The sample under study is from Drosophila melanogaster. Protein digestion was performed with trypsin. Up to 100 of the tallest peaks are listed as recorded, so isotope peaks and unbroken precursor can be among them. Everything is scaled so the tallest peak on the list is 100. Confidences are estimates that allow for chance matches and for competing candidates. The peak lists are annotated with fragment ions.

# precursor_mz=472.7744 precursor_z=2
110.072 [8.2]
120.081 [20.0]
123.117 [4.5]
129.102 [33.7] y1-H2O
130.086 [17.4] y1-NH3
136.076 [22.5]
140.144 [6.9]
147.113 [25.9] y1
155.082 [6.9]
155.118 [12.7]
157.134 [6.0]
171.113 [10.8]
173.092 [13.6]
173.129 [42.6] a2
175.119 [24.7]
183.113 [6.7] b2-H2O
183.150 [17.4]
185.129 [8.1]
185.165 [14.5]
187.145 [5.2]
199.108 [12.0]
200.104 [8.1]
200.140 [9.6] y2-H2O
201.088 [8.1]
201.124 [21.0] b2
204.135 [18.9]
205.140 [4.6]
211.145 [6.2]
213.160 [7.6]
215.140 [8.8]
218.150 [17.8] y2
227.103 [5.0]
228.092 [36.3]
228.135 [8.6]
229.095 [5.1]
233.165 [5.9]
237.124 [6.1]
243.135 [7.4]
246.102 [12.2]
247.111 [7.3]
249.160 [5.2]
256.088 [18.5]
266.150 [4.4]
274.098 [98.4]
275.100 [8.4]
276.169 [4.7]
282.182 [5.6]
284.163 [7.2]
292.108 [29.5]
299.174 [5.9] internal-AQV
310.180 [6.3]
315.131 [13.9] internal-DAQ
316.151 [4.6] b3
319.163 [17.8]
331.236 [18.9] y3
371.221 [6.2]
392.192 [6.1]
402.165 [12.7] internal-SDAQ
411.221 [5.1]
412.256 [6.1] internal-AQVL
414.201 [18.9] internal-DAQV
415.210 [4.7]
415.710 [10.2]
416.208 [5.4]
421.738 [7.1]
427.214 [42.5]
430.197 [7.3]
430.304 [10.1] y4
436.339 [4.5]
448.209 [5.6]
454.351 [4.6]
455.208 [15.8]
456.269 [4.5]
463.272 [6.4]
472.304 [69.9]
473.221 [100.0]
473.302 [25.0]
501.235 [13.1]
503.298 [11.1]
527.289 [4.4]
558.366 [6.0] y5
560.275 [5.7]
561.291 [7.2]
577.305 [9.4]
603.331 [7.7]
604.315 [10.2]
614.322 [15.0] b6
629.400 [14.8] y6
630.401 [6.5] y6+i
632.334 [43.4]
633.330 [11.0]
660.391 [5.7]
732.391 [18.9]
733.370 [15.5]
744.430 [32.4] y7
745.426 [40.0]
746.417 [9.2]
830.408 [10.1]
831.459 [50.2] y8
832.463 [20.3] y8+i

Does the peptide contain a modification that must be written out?
Modifications to report: none.

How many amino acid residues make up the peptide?
A total of 9 residues.

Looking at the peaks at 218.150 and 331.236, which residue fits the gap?
Gap: 113.086 | Match: leucine or isoleucine (L/I) | Residue mass: 113.084

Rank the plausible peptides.
1. LSDAQVLAK [99%]

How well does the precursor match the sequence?
The calculated m/z equals 472.7742; accordingly, the error equals +0.4 ppm.